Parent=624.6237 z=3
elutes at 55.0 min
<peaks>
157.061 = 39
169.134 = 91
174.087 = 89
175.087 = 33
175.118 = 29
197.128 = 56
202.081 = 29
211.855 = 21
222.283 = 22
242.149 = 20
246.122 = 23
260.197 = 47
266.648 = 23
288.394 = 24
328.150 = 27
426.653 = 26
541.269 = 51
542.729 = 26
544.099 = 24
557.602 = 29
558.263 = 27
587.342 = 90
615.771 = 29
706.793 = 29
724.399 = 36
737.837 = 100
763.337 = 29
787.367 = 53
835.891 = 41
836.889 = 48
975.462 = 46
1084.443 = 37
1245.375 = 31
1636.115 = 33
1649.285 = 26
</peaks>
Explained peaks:
260.197	y2 +IK
587.342	y5 +PTE
724.399	y6 +H
541.269	y9^2+ +YGH
737.837	y12^2+ +YDD
787.367	y13^2+ +V
835.891	y14^2+ +P
557.602	y14^3+
202.081	b2 +NS
174.087	a2
328.150	int(PTE)
Top candidate: NSPVYDDYGHHPTEIK
Confidence: highly likely
Alternatives: -
Mods: none
Elemental formula: C83H118N22O28
Share of listed intensity explained: 43%
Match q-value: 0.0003
Residues the ladder does not order: N1-S2, Y5-D7, Y8-H10, P12-E14, I15-K16

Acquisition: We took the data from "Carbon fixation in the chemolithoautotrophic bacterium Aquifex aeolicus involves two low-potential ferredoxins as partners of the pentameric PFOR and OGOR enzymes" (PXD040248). The sample comes from Aquifex aeolicus. The sample: strain: VF5; material: cells; medium: SME mineral medium with thiosulfate under H2/CO2; time: late exponential phase; extract: total protein extract (5% SDS), S-Trap digestion. Proteins were cut into peptides with trypsin. The measurements used Q Exactive as the mass spectrometer and HCD for fragmentation.